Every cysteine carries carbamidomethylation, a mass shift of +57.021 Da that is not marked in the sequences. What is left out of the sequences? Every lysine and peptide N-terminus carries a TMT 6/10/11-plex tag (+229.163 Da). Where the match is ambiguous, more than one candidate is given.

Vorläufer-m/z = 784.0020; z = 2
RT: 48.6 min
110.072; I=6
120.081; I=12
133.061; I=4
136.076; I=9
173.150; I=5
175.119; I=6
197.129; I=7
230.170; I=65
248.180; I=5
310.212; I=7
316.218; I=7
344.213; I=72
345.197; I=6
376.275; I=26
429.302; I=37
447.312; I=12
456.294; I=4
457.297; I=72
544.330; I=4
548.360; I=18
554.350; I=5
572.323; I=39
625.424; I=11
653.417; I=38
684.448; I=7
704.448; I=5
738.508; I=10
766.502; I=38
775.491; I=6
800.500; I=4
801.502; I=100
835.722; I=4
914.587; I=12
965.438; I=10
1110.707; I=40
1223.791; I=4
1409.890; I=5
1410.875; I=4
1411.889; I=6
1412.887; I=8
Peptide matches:
1) NLPVIPGVTAK, 0.99
PTMs: only the fixed ones; Formula: C67[13C]8H129N15[15N]2O18; Explained intensity: 80%; Bonds covered: 9 of 10; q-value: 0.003; Measured neutral mass: 1565.989 Da; Order taken from the database: G7-V8
What each peak is: 197.129 int. PV; 230.170 tag ion; 310.212 int. LPV; 316.218 a1; 344.213 b1; 376.275 y1; 429.302 a2; 447.312 y2; 457.297 b2; 548.360 y3; 554.350 b3; 625.424 a4; 653.417 b4; 704.448 y5; 738.508 a5; 766.502 b5; 775.491 precursor-NH3++; 801.502 y6; 914.587 y7; 1110.707 y9; 1223.791 y10

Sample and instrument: Sample species: Eriocheir sinensis. Androgenic glands ground in liquid nitrogen, sonicated in lysis buffer, proteins digested; peptides likely fractionated and analysed by LC-MS/MS on a Q Exactive HF. Experimental condition: material: androgenic gland. The protein sample was treated with trypsin for digestion. Measured on Q Exactive HF (HCD).